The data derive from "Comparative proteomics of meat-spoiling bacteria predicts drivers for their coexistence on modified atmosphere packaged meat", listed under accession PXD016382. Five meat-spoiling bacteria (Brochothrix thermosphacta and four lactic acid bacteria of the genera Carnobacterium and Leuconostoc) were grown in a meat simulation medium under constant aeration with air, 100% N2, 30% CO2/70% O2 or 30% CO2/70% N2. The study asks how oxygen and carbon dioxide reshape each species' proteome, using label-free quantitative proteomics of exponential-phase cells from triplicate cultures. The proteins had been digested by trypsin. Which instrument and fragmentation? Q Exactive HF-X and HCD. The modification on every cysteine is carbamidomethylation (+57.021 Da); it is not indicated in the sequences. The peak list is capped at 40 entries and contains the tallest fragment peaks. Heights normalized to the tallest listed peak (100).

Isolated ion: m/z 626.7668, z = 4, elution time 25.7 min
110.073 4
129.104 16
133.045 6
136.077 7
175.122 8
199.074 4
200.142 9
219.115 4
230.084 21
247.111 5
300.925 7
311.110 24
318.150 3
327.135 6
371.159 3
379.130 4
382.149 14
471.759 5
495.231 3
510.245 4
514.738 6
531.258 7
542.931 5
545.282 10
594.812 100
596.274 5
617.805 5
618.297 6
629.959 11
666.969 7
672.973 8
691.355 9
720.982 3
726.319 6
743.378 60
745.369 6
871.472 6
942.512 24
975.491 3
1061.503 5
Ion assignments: 495.231 [y4]; 691.355 [y6]; 1061.503 [y10]; 531.258 [y10(2+)]; 666.969 [y19(3+)]; 129.104 [y1-H2O]; 110.073 [immonium H]; 133.045 [immonium C(cam)]
Possible sequences:
#1 EDTCETCHGN(-nh3)GAKPGTDPVTCSK (35%)
Measured neutral mass: 2503.038 Da